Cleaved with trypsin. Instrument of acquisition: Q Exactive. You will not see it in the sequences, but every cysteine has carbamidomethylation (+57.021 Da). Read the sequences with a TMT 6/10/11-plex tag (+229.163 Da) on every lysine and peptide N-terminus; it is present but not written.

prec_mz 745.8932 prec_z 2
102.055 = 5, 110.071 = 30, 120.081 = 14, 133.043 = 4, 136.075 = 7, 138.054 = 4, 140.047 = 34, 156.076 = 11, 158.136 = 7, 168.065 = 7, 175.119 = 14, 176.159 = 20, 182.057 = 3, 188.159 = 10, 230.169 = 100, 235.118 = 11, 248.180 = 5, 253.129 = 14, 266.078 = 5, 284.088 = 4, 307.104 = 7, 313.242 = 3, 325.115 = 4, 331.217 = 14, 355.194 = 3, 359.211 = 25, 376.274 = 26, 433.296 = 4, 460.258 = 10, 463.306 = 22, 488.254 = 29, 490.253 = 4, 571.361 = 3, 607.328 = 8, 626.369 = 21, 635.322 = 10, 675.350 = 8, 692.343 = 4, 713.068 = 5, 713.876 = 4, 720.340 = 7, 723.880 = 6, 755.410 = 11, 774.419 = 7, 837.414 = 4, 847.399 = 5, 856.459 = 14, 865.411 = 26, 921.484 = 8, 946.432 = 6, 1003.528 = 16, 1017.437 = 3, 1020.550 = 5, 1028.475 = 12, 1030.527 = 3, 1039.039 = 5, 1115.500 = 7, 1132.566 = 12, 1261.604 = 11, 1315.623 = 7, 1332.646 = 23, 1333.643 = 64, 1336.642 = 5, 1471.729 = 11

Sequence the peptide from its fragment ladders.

At charge 2+, a precursor m/z of 745.8932 gives a neutral mass of 1489.772 Da.

For the y series, read from the C-terminus and start from water plus a proton (19.018):
y1 376.274: +357.256 = K(+229.16)
y2 463.306: +87.032 = S
y3 626.369: +163.063 = Y
y4 755.410: +129.041 = E
y5 856.459: +101.049 = T
y6 1003.528: +147.069 = F
y7 1132.566: +129.038 = E
Remainder from the last y ion to MH+: 358.21 = E with the terminal +229.16

b series, read from the N-terminus, beginning at a proton (1.007):
b1 359.211: +358.204 = E with the terminal +229.16
b2 488.254: +129.043 = E
b3 635.322: +147.068 = F
b5 865.411: +230.089 = possibly E + T, or M + V
b6 1028.475: +163.064 = Y
b7 1115.500: +87.025 = S
Interval from the last b ion to the full peptide (MH+ less H2O): 357.27 = K(+229.16)

We match the spectrum to EEFTEYSK, calculated mass 1489.771 Da.

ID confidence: 99%
Peak labels:
ion	m/z
y1+	376.274
y2+	463.306
y3+	626.369
y4+	755.410
y5+	856.459
y6+	1003.528
y7+	1132.566
b1+	359.211
b2+	488.254
b3+	635.322
b5+	865.411
b6+	1028.475
b7+	1115.500
b5-H2O+	847.399
a1+	331.217
a2+	460.258
a3+	607.328
a5+	837.414
imm E	102.055
imm F	120.081
imm Y	136.075
whole tag	230.169